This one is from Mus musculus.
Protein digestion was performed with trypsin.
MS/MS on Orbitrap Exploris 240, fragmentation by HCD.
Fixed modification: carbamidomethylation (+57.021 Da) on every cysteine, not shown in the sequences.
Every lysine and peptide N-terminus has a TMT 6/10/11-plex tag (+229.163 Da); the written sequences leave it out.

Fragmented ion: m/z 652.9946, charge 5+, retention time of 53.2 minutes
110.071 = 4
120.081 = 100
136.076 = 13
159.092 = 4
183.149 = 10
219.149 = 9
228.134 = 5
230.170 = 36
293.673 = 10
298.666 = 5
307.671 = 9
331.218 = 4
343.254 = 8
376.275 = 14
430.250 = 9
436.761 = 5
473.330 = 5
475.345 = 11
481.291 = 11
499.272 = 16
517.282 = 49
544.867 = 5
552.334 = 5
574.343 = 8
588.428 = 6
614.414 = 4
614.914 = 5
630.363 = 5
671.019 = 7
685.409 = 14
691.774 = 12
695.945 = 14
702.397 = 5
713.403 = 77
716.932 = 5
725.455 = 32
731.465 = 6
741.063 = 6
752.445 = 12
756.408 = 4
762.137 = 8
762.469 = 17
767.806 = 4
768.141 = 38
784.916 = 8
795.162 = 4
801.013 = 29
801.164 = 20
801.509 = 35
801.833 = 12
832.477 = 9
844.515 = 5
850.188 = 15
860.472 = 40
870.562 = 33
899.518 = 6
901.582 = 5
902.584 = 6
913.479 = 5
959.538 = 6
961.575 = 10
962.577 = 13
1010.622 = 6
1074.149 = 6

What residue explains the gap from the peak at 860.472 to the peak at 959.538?
Measured gap 99.066 versus residue mass 99.068: a match to valine (V).

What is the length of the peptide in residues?
Length: 21 residues.

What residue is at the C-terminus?
It is lysine (K).

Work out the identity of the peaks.
376.28 y1; 475.35 y2; 588.43 y3; 870.56 y6; 614.41 y7++; 695.95 y8++; 801.01 y10++; 691.77 y12+++; 725.46 y13+++; 768.14 y14+++; 801.16 y15+++; 850.19 y16+++; 430.25 b2; 517.28 b3; 713.40 b5; 860.47 b6; 959.54 b7; 499.27 b3-H2O; 685.41 a5; 832.48 a6; 228.13 internal VQ; 574.34 internal TDK; 702.40 internal QTDK; 731.47 internal KPIY; 120.08 Imm-F; 136.08 Imm-Y; 230.17 intact tag; 614.91 y7++ 13C; 801.51 y10++ 13C

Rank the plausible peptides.
AESPVFVQTDKPIYKPGQIVK
How sure: 99%
Runners-up: -

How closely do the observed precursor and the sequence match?
We calculate m/z 652.9944, so the error is +0.3 ppm.

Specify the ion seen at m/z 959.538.
m/z 959.538 is assigned as b7, that is, the first 7 residues (AESPVFV), charge 1+.

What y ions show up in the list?
y1, y2, y3, y6, y7, y8, y10, y12, y13, y14, y15 and y16.